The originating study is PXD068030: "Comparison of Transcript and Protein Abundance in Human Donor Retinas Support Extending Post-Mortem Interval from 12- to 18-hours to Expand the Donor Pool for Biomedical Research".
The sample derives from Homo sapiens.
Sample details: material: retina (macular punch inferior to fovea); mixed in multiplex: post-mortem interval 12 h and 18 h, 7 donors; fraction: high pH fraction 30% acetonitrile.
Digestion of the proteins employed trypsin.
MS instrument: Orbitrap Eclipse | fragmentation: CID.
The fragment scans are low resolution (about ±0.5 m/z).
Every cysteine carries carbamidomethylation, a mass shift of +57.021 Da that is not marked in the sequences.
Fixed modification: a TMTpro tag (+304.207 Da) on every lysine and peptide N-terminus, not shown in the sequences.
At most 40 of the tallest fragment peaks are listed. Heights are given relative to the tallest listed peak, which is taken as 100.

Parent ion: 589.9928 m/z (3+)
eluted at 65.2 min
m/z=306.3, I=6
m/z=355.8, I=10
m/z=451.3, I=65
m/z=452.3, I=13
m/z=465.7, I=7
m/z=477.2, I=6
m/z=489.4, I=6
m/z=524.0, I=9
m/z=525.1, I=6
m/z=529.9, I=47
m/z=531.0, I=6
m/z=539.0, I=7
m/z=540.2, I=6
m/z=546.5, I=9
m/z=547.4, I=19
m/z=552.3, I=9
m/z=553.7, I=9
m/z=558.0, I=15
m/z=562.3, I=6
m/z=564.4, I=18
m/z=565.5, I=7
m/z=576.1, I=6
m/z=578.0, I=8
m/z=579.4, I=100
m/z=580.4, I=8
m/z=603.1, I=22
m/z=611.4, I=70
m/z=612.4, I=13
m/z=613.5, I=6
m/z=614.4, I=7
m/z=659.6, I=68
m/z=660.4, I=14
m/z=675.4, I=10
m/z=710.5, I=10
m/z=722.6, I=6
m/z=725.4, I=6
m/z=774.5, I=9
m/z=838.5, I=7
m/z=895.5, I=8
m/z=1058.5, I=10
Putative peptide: GDTFIGYVCK, firm, 99%
Formula: C68[13C]14H128N14[15N]4O22S; Bonds covered: 7 of 9; Species: Homo sapiens; Precursor neutral mass: 1766.957 Da; Residues whose order the peaks leave open: G1-D2, T3-F4
Assignments:
m/z=306.3, I=6 = y(2) 2+
m/z=355.8, I=10 = y(3) 2+
m/z=451.3, I=65 = y(1)
m/z=452.3, I=13 = y(1) 13C
m/z=465.7, I=7 = y(5) 2+
m/z=477.2, I=6 = b(2)
m/z=489.4, I=6 = ?
m/z=524.0, I=9 = ?
m/z=525.1, I=6 = ?
m/z=529.9, I=47 = b(7) 2+
m/z=531.0, I=6 = ?
m/z=539.0, I=7 = ?
m/z=540.2, I=6 = ?
m/z=546.5, I=9 = ?
m/z=547.4, I=19 = ?
m/z=552.3, I=9 = ?
m/z=553.7, I=9 = ?
m/z=558.0, I=15 = ?
m/z=562.3, I=6 = ?
m/z=564.4, I=18 = ?
m/z=565.5, I=7 = ?
m/z=576.1, I=6 = ?
m/z=578.0, I=8 = ?
m/z=579.4, I=100 = b(8) 2+
m/z=580.4, I=8 = ?
m/z=603.1, I=22 = ?
m/z=611.4, I=70 = y(2)
m/z=612.4, I=13 = y(2) 13C
m/z=613.5, I=6 = ?
m/z=614.4, I=7 = ?
m/z=659.6, I=68 = b(9) 2+
m/z=660.4, I=14 = ?
m/z=675.4, I=10 = ?
m/z=710.5, I=10 = y(3)
m/z=722.6, I=6 = ?
m/z=725.4, I=6 = b(4)
m/z=774.5, I=9 = ?
m/z=838.5, I=7 = b(5)
m/z=895.5, I=8 = b(6)
m/z=1058.5, I=10 = b(7)